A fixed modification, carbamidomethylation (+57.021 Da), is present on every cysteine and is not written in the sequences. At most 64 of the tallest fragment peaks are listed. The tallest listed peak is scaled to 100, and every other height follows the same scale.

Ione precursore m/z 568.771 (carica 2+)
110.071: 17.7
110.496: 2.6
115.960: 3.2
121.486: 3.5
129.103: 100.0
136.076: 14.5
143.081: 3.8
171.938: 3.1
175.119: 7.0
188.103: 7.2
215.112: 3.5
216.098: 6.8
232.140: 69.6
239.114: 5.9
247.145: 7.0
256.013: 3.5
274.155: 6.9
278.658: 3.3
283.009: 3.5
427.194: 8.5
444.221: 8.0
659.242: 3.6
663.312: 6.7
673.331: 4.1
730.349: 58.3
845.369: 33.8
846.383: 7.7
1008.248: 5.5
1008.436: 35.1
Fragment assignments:
y1 +R 175.12
y2 +G 232.14
y4 +PD 444.22
y6 +TQ 673.33
y7 +G 730.35
y8 +D 845.37
y9 +Y 1008.44
y2-NH3 215.11
y4-NH3 427.19
b2-H2O 274.16
Y immonium 136.08
Peptide: KYDGTQPDGR
Chance of being right: 99%
Not ruled out: none
Formula: C47H73N15O18
Monoisotopic mass: 1135.5258 Da
Share of listed intensity explained: 56%
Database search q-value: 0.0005
Order not fixed by the main ion series: T5-Q6, P7-D8

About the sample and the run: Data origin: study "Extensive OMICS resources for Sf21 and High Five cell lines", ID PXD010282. Species in the dataset: Spodoptera frugiperda and Trichoplusia ni. The sample: strain: Sf21; material: cells; extract: tryptic peptides, high pH reversed-phase prefractionated; method: MaxQuant Andromeda peak list, HCD FTMS. Protein cleavage by trypsin. Multiply charged fragments may be listed at their singly charged m/z, since the data were charge-deconvoluted.